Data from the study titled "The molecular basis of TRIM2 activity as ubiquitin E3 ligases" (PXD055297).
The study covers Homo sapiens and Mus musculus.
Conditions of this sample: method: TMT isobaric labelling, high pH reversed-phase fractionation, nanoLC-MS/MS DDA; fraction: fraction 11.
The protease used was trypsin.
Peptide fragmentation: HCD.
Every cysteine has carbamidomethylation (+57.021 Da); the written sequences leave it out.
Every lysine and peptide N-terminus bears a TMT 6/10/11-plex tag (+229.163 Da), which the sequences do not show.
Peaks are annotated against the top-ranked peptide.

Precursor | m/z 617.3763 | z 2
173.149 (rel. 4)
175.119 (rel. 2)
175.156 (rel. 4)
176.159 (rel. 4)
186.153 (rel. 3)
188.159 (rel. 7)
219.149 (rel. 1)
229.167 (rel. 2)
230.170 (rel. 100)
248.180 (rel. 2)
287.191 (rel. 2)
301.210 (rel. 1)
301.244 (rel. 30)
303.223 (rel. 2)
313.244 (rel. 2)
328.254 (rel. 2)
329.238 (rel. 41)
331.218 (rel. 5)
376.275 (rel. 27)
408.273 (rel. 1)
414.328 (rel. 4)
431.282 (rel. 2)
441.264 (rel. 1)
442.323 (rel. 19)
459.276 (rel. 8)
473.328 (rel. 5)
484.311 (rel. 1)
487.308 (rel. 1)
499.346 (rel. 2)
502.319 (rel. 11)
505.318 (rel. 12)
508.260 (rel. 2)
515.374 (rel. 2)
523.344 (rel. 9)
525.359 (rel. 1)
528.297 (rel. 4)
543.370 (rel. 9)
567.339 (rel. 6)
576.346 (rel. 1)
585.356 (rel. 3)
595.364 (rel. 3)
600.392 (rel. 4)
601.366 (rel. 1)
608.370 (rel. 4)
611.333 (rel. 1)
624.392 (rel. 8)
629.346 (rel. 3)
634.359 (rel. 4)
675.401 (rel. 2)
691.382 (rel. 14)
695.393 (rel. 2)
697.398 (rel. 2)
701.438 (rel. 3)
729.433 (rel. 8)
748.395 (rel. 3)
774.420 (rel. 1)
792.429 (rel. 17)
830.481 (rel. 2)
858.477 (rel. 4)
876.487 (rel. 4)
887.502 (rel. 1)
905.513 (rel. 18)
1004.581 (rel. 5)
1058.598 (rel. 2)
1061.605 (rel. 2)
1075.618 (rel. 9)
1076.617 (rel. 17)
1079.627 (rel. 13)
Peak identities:
- whole tag, 230.170
- a1, 301.244
- b1, 329.238
- y1, 376.275
- a2, 414.328
- b2, 442.323
- y2-18, 487.308
- y2, 505.318
- a3, 515.374
- b3-18, 525.359
- b3, 543.370
- b4, 600.392
- precursor-18^2+, 608.370
- y3, 634.359
- y4, 691.382
- a5, 701.438
- b5, 729.433
- y5-18, 774.420
- y5, 792.429
- a6, 830.481
- b6, 858.477
- y6-18, 887.502
- y6, 905.513
Leading candidate: VITGEEK, 0.75 or VLTGEEK, 0.25
Mass alone cannot separate the I and L versions.
Observed mass: 1232.738 Da